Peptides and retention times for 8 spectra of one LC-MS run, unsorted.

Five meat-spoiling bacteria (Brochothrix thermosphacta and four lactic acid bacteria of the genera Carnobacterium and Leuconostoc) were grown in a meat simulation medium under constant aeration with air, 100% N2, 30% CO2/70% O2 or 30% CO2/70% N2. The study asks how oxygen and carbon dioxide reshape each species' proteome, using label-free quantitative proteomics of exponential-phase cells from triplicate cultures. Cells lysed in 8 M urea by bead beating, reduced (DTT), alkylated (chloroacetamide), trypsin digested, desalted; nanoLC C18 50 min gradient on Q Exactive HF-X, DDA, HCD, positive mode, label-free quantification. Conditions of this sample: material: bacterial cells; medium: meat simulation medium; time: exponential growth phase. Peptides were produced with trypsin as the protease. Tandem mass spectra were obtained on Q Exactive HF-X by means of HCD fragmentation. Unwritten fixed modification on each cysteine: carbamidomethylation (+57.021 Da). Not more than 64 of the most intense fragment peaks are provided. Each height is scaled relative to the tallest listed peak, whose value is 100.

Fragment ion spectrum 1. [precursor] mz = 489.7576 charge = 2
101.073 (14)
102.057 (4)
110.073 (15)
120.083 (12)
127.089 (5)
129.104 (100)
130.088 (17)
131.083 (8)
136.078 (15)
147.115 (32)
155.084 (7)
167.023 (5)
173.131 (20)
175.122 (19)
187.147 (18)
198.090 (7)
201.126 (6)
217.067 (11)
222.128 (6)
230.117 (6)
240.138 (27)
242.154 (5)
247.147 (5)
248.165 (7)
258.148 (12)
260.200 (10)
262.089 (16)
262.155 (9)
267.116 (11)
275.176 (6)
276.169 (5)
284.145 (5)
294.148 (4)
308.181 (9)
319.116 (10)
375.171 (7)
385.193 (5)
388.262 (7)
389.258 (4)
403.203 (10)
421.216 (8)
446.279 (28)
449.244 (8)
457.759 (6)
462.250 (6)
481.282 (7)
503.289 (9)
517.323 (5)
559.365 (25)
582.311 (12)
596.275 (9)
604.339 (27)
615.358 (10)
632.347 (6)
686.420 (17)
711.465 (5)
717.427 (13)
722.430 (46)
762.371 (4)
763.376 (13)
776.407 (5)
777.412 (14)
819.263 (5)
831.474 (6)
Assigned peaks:
y1 +K: 147.115
y2 +Q: 275.176
y3 +L: 388.262
y4 +D: 503.289
y5 +T: 604.339
y6 +L: 717.427
y7 +N: 831.474
b2 +M[Oxidation]N: 262.089
b3 +L: 375.171
y1-H2O: 129.104
y1-NH3: 130.088
y2-NH3: 258.148
b2-CH4SO: 198.090
precursor-CH4SO²⁺: 457.759
imm(Q): 101.073
Candidate: M[Oxidation]NLTDLQK
Conf.: high, 99%
RT (min): 33.4

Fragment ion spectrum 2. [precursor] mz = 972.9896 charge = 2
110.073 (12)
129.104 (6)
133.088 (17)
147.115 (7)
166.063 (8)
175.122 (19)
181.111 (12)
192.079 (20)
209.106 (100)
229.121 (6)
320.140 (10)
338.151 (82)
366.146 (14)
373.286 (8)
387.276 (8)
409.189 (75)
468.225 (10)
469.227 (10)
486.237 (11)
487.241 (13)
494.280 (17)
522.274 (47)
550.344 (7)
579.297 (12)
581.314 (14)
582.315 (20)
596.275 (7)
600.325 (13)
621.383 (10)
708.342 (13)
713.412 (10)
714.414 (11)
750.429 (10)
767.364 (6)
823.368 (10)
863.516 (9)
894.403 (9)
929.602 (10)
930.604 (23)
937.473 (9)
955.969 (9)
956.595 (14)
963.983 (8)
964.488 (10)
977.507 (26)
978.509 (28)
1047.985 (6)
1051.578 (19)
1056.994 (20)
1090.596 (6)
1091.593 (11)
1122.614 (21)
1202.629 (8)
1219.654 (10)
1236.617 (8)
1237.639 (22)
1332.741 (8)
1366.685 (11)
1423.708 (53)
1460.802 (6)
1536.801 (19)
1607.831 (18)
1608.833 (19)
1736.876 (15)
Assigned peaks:
y1 +R: 175.122
y3 +LV: 387.276
y4 +Y: 550.344
y5 +A: 621.383
y6 +E: 750.429
y7 +I: 863.516
y9 +GM: 1051.578
y10 +A: 1122.614
y11 +D: 1237.639
y12 +E: 1366.685
y13 +G: 1423.708
y14 +L: 1536.801
y15 +A: 1607.831
y16 +E: 1736.876
y17²⁺ +H: 937.473
b2 +AH: 209.106
b3 +E: 338.151
b4 +A: 409.189
b5 +L: 522.274
b6 +G: 579.297
b7 +E: 708.342
b8 +D: 823.368
b9 +A: 894.403
b3-H2O: 320.140
a2: 181.111
a5: 494.280
precursor-H2O²⁺: 963.983
imm(H): 110.073
precursor-H2O²⁺+i: 964.488
y15+i: 1608.833
Candidate: AHEALGEDAGMIEAYLVR
Conf.: high, 99%
RT (min): 56.7

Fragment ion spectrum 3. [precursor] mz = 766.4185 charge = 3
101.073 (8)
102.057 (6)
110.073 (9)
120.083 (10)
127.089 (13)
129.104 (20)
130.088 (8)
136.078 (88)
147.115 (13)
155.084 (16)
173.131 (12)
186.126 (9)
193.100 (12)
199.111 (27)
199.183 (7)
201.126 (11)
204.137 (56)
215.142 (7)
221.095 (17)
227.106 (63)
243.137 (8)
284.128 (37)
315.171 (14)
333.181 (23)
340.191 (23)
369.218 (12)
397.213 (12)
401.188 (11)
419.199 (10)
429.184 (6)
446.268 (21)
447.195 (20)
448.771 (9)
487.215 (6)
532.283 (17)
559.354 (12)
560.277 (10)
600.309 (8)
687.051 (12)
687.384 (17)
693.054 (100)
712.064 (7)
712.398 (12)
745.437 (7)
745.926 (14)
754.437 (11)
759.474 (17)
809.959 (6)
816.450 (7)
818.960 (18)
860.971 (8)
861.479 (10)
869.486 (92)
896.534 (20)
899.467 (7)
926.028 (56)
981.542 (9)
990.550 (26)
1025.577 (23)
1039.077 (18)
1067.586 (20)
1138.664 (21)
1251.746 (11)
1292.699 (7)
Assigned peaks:
y1 +K: 147.115
y2 +G: 204.137
y3 +E: 333.181
y4 +L: 446.268
y5 +L: 559.354
y7 +SL: 759.474
y8 +H: 896.534
y8²⁺: 448.771
y9 +E: 1025.577
y10 +L: 1138.664
y11 +L: 1251.746
y13²⁺ +QQ: 754.437
y14²⁺ +E: 818.960
y15²⁺ +T: 869.486
y16²⁺ +I: 926.028
y17²⁺ +E: 990.550
y18²⁺ +P: 1039.077
y18³⁺: 693.054
y19²⁺ +G: 1067.586
y19³⁺: 712.064
b2 +YG: 221.095
b4 +PE: 447.195
b5 +I: 560.277
y1-H2O: 129.104
y1-NH3: 130.088
y2-H2O: 186.126
y3-H2O: 315.171
y13-H2O²⁺: 745.437
y13-NH3²⁺: 745.926
y14-H2O²⁺: 809.959
y15-NH3²⁺: 860.971
y17-H2O²⁺: 981.542
b4-H2O: 429.184
a2: 193.100
a4: 419.199
a5: 532.283
int GP-CO: 127.089
int GP: 155.084
int SL-CO: 173.131
int PE-CO: 199.111
int SL: 201.126
int IT: 215.142
int PE: 227.106
int EI: 243.137
int GPE: 284.128
int PEI: 340.191
int GPEI: 397.213
imm(Q): 101.073
imm(E): 102.057
imm(H): 110.073
imm(Y): 136.078
y19³⁺+i: 712.398
y15-NH3²⁺+i: 861.479
Candidate: YGPEITEQQLLEHSLLLEGK
Conf.: high, 99%
RT (min): 57.0

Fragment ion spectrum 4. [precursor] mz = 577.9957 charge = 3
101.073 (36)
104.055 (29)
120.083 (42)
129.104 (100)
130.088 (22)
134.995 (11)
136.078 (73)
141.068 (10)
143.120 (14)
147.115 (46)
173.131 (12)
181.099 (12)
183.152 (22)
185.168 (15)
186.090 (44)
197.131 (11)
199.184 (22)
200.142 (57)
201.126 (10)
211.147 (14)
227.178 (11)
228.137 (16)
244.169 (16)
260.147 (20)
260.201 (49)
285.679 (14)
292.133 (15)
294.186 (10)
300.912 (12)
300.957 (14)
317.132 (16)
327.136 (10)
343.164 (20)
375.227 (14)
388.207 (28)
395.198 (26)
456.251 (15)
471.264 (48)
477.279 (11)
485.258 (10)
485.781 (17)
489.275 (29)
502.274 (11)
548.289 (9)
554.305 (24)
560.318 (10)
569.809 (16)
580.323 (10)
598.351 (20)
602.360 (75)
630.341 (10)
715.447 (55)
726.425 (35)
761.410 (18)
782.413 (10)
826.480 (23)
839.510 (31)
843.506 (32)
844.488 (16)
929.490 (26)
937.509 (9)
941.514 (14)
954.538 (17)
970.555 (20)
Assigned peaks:
y1 +K: 147.115
y2 +L: 260.201
y3 +D: 375.227
y4 +N: 489.275
y5 +L: 602.360
y6 +I: 715.447
y7 +Q: 843.506
b2 +MK: 260.147
b3 +Q: 388.207
b4 +P: 485.258
b5 +L: 598.351
b6 +Y: 761.410
y1-H2O: 129.104
y1-NH3: 130.088
y4-H2O: 471.264
y7-NH3: 826.480
y8-NH3: 954.538
y8-H2O²⁺: 477.279
int PL-CO: 183.152
int IL-CO: 199.184
int LN-CO: 200.142
int PL: 211.147
int IL: 227.178
int LN: 228.137
int YQ: 292.133
int LND: 343.164
int ILND: 456.251
int QPLY: 502.274
imm(Q): 101.073
imm(M): 104.055
imm(Y): 136.078
Candidate: MKQPLYQQILNDLK
Conf.: high, 99%
RT (min): 58.3

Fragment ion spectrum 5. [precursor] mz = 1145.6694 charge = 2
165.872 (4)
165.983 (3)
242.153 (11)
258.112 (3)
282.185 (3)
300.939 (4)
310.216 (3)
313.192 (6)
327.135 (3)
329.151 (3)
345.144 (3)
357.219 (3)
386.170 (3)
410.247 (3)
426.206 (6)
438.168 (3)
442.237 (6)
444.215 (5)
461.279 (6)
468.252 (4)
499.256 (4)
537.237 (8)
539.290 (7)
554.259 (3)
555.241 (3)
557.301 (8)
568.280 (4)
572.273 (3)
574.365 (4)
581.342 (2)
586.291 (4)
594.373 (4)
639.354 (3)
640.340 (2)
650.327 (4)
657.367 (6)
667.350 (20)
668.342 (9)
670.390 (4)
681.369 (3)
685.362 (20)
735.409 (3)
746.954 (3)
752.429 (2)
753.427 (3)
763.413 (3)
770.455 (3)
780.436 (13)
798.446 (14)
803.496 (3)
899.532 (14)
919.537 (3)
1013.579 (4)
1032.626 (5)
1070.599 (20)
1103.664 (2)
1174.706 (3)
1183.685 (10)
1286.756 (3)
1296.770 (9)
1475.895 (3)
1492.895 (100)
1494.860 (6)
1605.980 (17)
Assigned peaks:
y5: 461.279
y6 +I: 574.365
y9 +PEV: 899.532
y10 +N: 1013.579
y11 +G: 1070.599
y12 +L: 1183.685
y13 +L: 1296.770
y15 +PV: 1492.895
y15²⁺: 746.954
y16 +I: 1605.980
y16²⁺: 803.496
b2 +LQ: 242.153
b3 +A: 313.192
b4 +E: 442.237
b5 +G: 499.256
b6 +S: 586.291
b7 +V: 685.362
b8 +I: 798.446
b6-H2O: 568.280
b7-H2O: 667.350
b8-H2O: 780.436
a7: 657.367
a8: 770.455
int AEG: 258.112
int VIP: 310.216
int QAE: 329.151
int AEGS: 345.144
int GSVI: 357.219
int QAEG: 386.170
int PEVIAA: 581.342
int PVLLGN: 594.373
Candidate: LQAEGSVIPVLLGNPEVIAATAK
Conf.: high, 99%
RT (min): 63.1

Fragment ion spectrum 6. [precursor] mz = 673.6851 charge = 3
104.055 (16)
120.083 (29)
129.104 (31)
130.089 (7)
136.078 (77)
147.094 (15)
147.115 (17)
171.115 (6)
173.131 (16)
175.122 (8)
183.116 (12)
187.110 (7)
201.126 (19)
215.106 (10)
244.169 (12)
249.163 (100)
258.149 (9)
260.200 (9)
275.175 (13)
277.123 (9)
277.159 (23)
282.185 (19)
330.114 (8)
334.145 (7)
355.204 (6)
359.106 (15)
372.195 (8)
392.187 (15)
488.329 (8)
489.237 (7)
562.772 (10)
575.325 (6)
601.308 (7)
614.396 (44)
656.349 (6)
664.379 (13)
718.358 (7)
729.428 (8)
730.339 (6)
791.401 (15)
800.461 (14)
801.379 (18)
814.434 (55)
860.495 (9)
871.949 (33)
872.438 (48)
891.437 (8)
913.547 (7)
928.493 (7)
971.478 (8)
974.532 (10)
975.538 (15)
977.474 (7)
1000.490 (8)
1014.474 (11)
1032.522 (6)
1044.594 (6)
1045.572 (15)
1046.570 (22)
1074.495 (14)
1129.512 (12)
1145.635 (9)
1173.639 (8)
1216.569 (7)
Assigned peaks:
y1 +K: 147.115
y2 +L: 260.200
y5 +PEK: 614.396
y6 +D: 729.428
y7 +A: 800.461
y8 +L: 913.547
y9 +M: 1044.594
y10 +E: 1173.639
y14²⁺: 814.434
y15²⁺ +D: 871.949
y16²⁺ +I: 928.493
b2 +YI: 277.159
b3 +D: 392.187
b4 +P: 489.237
y1-H2O: 129.104
y1-NH3: 130.089
a2: 249.163
int KE: 258.149
int PEK: 355.204
int NKE: 372.195
imm(M): 104.055
imm(Y): 136.078
Candidate: YIDPDNKEMLADPEKLK
Conf.: high, 99%
RT (min): 41.2

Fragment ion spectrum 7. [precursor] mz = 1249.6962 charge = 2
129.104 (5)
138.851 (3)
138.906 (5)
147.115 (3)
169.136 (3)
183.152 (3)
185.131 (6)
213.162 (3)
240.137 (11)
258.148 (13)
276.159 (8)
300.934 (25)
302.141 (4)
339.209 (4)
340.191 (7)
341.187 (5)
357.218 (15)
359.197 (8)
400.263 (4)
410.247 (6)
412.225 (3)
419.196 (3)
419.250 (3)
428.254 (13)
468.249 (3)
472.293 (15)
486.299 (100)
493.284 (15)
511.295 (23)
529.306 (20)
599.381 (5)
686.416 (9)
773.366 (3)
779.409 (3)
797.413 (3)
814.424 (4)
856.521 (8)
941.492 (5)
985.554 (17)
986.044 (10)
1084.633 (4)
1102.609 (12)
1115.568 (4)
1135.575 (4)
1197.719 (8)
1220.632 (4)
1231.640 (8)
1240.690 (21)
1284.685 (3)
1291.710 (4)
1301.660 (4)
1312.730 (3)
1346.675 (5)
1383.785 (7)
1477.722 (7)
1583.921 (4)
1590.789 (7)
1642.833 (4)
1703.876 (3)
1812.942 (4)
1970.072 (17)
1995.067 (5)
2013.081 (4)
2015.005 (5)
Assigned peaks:
y1 +K: 147.115
y2 +E: 276.159
y4 +PI: 486.299
y5 +I: 599.381
y6 +S: 686.416
y8 +GL: 856.521
y9 +E: 985.554
y10 +V: 1084.633
y11 +L: 1197.719
y12 +D: 1312.730
y13 +A: 1383.785
y15 +SI: 1583.921
y19: 1970.072
b2 +EK: 258.148
b3 +V: 357.218
b4 +A: 428.254
b5 +T: 529.306
b8 +PGM: 814.424
b11 +TSI: 1115.568
b13 +AD: 1301.660
b16 +LVE: 1642.833
b18 +GL: 1812.942
b20 +SI: 2013.081
y1-H2O: 129.104
b2-H2O: 240.137
b3-H2O: 339.209
b3-NH3: 340.191
b4-H2O: 410.247
b5-H2O: 511.295
b19-H2O²⁺: 941.492
b20-H2O: 1995.067
precursor-H2O²⁺: 1240.690
int LV: 213.162
Candidate: EKVATPGMTSIADLVEGLSIPIEK
Conf.: high, 99%
Likely interfering peptide: AIATEPDVILMDEPFSALDPISR, 2+, precursor 1250.65. Ions: b2 185.131, y4 472.293, b8 797.413, y11 1231.640, y12 1346.675, y13 1477.722, y14 1590.789, y15 1703.876
RT (min): 66.9

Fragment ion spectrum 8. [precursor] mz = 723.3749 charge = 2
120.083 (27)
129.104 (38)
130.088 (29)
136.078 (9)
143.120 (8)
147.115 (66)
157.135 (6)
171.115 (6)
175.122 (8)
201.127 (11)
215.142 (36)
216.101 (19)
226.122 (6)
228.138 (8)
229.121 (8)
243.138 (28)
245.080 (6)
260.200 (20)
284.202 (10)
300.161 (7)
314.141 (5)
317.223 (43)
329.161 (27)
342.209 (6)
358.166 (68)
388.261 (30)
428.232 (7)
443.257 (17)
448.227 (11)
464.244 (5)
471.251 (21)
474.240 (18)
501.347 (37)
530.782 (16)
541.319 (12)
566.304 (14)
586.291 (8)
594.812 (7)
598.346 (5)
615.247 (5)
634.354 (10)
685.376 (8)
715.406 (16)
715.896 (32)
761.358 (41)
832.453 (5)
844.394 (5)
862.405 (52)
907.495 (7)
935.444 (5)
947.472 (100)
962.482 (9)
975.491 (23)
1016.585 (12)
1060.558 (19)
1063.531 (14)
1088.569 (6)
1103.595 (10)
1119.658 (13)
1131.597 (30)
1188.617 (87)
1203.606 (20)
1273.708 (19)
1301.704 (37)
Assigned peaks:
y1 +K: 147.115
y3 +WD: 448.227
y6 +PTD: 761.358
y7 +T: 862.405
y8 +I: 975.491
y9 +L: 1088.569
y10 +D: 1203.606
b2 +IE: 243.138
b3 +D: 358.166
b4 +L: 471.251
y1-H2O: 129.104
y1-NH3: 130.088
y7-H2O: 844.394
a2: 215.142
a4: 443.257
int TPT: 300.161
int PTD: 314.141
int DLI: 342.209
int PTDWD: 615.247
Candidate: IEDLITPTDWDK
Conf.: high, 99%
RT (min): 53.6